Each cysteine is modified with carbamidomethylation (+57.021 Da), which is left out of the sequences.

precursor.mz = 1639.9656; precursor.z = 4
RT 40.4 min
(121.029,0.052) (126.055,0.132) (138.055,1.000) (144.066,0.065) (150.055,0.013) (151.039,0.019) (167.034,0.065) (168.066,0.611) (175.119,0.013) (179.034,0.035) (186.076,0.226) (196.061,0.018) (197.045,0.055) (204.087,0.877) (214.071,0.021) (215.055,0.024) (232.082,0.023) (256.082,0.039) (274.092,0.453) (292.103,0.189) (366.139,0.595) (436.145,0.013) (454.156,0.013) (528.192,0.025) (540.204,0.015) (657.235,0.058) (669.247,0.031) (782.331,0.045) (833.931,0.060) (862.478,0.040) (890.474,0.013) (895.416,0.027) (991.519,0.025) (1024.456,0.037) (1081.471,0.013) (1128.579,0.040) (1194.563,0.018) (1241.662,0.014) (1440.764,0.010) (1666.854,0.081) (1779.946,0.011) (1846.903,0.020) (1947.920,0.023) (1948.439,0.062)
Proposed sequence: unidentified
Measured neutral mass: 6555.833 Da

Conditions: Organism(s): Homo sapiens. Experimental condition: material: serum; clinical group: HLA-conferred type 1 diabetes risk; time: time of delivery. Digestion: trypsin. How were the spectra acquired? On Q Exactive HF, using HCD.